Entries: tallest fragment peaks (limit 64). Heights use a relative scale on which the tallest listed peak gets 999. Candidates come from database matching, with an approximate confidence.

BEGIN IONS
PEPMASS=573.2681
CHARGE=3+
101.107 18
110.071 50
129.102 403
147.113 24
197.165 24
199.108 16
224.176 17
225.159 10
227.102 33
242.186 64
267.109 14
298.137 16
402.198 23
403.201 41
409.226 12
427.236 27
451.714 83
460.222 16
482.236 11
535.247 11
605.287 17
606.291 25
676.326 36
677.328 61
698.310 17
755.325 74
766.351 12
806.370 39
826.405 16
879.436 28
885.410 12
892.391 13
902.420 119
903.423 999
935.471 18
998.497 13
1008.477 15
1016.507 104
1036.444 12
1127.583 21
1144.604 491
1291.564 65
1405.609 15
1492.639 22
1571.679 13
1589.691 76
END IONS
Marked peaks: {"535.247": "y5", "698.310": "y6 +Y", "755.325": "y7 +G", "892.391": "y8 +H", "1036.444": "y10 +SG", "1291.564": "y13 +PAS", "1405.609": "y14 +N", "1492.639": "y15 +S", "1589.691": "y16 +P", "826.405": "b9", "482.236": "b10++ +H", "1571.679": "y16-H2O", "101.107": "a1", "110.071": "imm H"}
Possible peptides:
* KPSNPASSGHGYGSESR (90%)
Formula: C70H108N24O27
Calculated monoisotopic mass: 1716.7816 Da
Precursor error: +0.5 ppm
Precursor neutral mass: 1716.782 Da
Order not fixed by the main ion series: P5-S7, S8-G9, G13-R17

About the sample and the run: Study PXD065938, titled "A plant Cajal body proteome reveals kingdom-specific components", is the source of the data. The sample was obtained from Nicotiana benthamiana. The sample: material: leaf nuclear fractions and isolated Cajal bodies; extract: fluorescence-activated sorted nuclei and particles, crosslink reversed; method: label-free, Orbitrap Exploris 480, top20 HCD; pooled peak list. The enzyme used for digestion was trypsin. Note that fragments of known charge are reported as if singly charged.